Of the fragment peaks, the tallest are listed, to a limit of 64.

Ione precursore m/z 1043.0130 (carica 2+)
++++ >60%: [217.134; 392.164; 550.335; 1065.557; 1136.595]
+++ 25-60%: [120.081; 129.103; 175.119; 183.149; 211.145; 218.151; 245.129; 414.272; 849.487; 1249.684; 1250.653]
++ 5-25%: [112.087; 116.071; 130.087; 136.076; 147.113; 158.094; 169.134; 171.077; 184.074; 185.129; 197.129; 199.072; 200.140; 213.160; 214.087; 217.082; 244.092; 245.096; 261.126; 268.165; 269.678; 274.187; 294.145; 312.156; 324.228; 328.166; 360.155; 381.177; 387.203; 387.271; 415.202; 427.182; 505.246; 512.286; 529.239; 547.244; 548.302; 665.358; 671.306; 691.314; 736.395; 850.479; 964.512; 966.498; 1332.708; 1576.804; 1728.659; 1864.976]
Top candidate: ESLDPFM[Oxidation]LATDLADYLVR [0.99]
Mods: oxidation on M7
Molecular formula: C93H145N21O31S
Assignments: 175.12 [y1 +R]; 274.19 [y2 +V]; 387.27 [y3 +L]; 550.34 [y4 +Y]; 665.36 [y5 +D]; 736.40 [y6 +A]; 849.49 [y7 +L]; 964.51 [y8 +D]; 1065.56 [y9 +T]; 1136.60 [y10 +A]; 1249.68 [y11 +L]; 217.08 [b2 +ES]; 158.09 [y1-NH3]; 1332.71 [y12-CH4SO]; 199.07 [b2-H2O]; 312.16 [b3-H2O]; 427.18 [b4-H2O]; 671.31 [b6-H2O]; 185.13 [int LA]; 213.16 [int LV]; 217.13 [int PF-CO]; 245.13 [int PF]; 261.13 [int M[Oxidation]L]; 360.16 [int DPF]; 392.16 [int PFM[Oxidation]]; 505.25 [int PFM[Oxidation]L]; 112.09 [Imm-R-NH3]; 120.08 [Imm-F]; 136.08 [Imm-Y]

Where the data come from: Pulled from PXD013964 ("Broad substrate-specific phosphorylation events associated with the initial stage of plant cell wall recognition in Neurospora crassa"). The sample was obtained from Neurospora crassa. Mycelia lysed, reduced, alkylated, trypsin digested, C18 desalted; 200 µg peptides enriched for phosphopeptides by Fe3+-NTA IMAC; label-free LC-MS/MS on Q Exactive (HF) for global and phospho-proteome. Experimental condition: strain: FGSC 2489; genotype: wild type; medium: Vogel's salts, pre-grown on 2% sucrose; treatment: D-galacturonic acid + L-rhamnose; dose: 1 mM each; time: 2 minute. Peptides were produced with trypsin as the protease.